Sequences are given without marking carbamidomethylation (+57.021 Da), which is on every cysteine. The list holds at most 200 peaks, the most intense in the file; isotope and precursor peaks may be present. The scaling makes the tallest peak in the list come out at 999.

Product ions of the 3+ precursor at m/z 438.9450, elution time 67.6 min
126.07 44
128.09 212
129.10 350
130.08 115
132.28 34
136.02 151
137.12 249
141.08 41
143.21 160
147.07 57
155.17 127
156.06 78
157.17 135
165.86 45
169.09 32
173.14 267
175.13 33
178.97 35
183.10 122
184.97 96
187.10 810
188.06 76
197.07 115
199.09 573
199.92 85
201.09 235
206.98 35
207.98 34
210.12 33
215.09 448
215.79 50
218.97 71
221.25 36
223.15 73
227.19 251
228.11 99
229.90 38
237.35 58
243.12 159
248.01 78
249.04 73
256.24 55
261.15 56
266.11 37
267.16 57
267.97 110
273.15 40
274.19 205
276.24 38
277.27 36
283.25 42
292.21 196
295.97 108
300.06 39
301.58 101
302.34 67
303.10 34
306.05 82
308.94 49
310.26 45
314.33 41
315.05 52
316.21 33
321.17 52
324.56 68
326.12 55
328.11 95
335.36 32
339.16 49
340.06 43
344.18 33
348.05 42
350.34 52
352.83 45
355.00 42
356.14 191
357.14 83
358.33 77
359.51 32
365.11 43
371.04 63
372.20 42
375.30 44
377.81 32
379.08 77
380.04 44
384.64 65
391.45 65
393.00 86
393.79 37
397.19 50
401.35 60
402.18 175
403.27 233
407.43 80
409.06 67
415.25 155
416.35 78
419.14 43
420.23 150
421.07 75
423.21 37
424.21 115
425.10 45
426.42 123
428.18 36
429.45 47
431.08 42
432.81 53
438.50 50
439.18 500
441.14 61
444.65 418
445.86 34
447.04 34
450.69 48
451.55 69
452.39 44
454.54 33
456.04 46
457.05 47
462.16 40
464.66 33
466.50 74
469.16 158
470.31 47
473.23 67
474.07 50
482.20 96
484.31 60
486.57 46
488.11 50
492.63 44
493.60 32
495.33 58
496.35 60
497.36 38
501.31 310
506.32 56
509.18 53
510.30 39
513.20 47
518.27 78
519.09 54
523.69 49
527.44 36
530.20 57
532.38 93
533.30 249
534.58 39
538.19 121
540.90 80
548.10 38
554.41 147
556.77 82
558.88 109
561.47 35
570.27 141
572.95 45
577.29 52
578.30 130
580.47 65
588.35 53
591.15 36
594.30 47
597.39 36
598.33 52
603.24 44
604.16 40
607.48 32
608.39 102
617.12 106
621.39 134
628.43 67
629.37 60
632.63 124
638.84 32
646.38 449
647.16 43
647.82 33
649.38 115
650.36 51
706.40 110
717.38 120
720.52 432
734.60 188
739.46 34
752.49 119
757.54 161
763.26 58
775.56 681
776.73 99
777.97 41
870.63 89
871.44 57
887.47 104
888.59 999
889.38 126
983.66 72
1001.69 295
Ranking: {"VTLILELLQHK(+8)": "confident"}
Calculated mass: 1313.8162 Da
Error: -2.3 ppm
Bonds covered: 10 of 10
Protein: HEAT repeat-containing protein 1 (HEATR1, Q9H583)
Taxon: Homo sapiens
Explained peaks: y1-H2O 137.12; y1 155.17; a2 173.14; b2-H2O 183.10; b2 201.09; y2-H2O 274.19; y2 292.21; b3 314.33; y3-NH3 403.27; y3 420.23; y7++ 444.65; y8++ 501.31; y4 533.30; y10++ 608.39; y5 646.38; y6 775.56; y6 13C 776.73; y7 888.59; y8 1001.69

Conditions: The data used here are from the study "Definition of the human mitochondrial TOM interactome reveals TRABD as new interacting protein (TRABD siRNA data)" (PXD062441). The sample derives from Homo sapiens. Experimental condition: strain: HEK293 Flp-In T-REx; material: whole cell lysate; medium: SILAC DMEM high glucose with 10% dialyzed FBS; time: 72 h after siRNA transfection; silac mix: TRABD siRNA versus non-targeting siRNA. enzyme=trypsin. Instrument: Orbitrap Ascend; fragmentation: HCD. Low-resolution MS/MS; allow 0.5 m/z on fragment masses.